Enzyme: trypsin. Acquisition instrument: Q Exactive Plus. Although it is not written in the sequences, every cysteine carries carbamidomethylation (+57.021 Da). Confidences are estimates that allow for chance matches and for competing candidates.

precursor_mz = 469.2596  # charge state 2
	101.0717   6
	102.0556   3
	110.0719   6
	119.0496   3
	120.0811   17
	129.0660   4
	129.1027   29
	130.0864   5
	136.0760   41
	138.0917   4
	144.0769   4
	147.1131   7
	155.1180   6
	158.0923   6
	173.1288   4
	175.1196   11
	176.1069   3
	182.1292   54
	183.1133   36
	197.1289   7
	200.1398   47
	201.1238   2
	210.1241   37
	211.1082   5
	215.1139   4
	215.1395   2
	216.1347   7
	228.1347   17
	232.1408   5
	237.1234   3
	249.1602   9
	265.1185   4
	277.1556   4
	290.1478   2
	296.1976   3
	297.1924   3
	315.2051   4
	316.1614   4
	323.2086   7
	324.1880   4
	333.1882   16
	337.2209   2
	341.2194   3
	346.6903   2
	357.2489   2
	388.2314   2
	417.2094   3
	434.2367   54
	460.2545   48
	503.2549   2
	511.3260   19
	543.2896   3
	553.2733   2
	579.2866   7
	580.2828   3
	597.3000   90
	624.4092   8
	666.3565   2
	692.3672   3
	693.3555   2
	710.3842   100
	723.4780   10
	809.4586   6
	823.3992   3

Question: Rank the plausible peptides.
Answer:
1) QVIYTTGR (99%)

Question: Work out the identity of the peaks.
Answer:
| m/z | ion |
|---|---|
| 175.1196 | y1 |
| 232.1408 | y2 |
| 333.1882 | y3 |
| 434.2367 | y4 |
| 597.3000 | y5 |
| 710.3842 | y6 |
| 809.4586 | y7 |
| 228.1347 | b2 |
| 341.2194 | b3 |
| 158.0923 | y1-NH3 |
| 215.1139 | y2-NH3 |
| 316.1614 | y3-NH3 |
| 417.2094 | y4-NH3 |
| 579.2866 | y5-H2O |
| 290.1478 | y5-H2O++ |
| 692.3672 | y6-H2O |
| 693.3555 | y6-NH3 |
| 346.6903 | y6-H2O++ |
| 210.1241 | b2-H2O |
| 211.1082 | b2-NH3 |
| 323.2086 | b3-H2O |
| 101.0717 | a1 |
| 200.1398 | a2 |
| 460.2545 | precursor-H2O++ |
| 237.1234 | int. YT-CO |
| 249.1602 | int. IY-CO |
| 265.1185 | int. YT |
| 277.1556 | int. IY |
| 136.0760 | immonium Y |
Looks chimeric with: SKVIPGPIK (2+), giving y1 147.1131, b2 216.1347, b3 315.2051, y3 357.2489, y5 511.3260, y6 624.4092, y7 723.4780